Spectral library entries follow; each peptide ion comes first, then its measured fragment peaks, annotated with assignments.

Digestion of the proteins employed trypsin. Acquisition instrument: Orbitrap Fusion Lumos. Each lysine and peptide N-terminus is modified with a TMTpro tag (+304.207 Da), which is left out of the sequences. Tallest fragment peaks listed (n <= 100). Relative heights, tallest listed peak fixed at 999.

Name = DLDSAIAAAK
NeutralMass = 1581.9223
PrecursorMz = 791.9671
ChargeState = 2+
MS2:
  226.824:999
  232.177:74
  233.180:138
  272.171:78
  305.214:142 [whole tag]
  348.256:60
  376.251:61
  388.289:51
  392.246:66 [a1]
  420.242:143 [b1]
  424.225:49
  451.320:154 [y1]
  452.872:45
  463.285:143
  489.338:61
  492.278:62
  504.311:98
  508.340:49
  518.307:72
  522.358:118 [y2]
  568.840:272
  576.374:59 [y3-17]
  593.394:121 [y3]
  626.352:137
  637.345:50
  648.352:161 [b3]
  664.431:157 [y4]
  675.362:137
  689.413:69
  719.898:71
  720.400:235
  739.358:80
  770.426:289
  770.761:94
  771.095:80
  777.514:71 [y5]
  806.421:157 [b5]
  816.950:52
  863.456:71
  882.486:58
  908.135:42
  919.509:220 [b6]
  932.483:129
  935.588:73 [y7]
  975.535:55
  976.540:121
  977.540:182
  990.543:151 [b7]
  1030.502:48
  1061.579:139 [b8]
  1065.575:65
  1074.561:165
  1077.572:65
  1092.578:54
  1106.562:71
  1136.677:104
  1137.677:134
  1251.699:68
  1252.710:70
  1404.705:76
  1421.770:238
  1422.764:442
  1423.747:196
  1426.745:159
  1634.907:102
Confidence: 0.99

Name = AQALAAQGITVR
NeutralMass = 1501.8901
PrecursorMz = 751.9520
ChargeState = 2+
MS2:
  175.119:162 [y1]
  226.817:478
  226.832:133
  230.169:80
  233.181:58
  245.124:66
  268.967:51
  305.214:119 [whole tag]
  331.171:62
  334.863:45
  348.256:65 [a1]
  357.736:44
  369.259:60
  376.251:211 [b1]
  388.207:58
  388.288:57
  404.224:401
  451.318:112
  459.230:152
  472.251:131
  474.233:52
  488.246:118
  504.309:77 [b2]
  505.273:90
  508.296:96
  509.778:59
  513.240:235
  548.299:49
  559.282:75
  575.348:103 [b3]
  589.870:57
  605.035:61
  622.331:60
  637.977:52
  652.710:108
  688.432:101 [b4]
  739.083:110
  743.440:89 [prec-17^2+]
  744.163:103
  744.424:74
  748.413:211
  748.750:143
  759.469:131 [b5]
  776.781:143
  815.472:123 [y8]
  830.507:75 [b6]
  841.993:65
  897.996:80
  904.484:92
  905.466:66
  928.553:99 [y9]
  938.180:64
  999.596:121 [y10]
  1015.588:59 [b8]
  1018.553:66
  1041.550:97
  1042.559:109
  1044.551:73
  1098.571:53
  1127.649:208 [y11]
  1198.683:109
  1273.735:86
  1326.724:68
  1328.748:89
  1341.767:247
  1343.764:389
  1344.770:787
  1345.772:999
  1347.776:718
Confidence: 0.99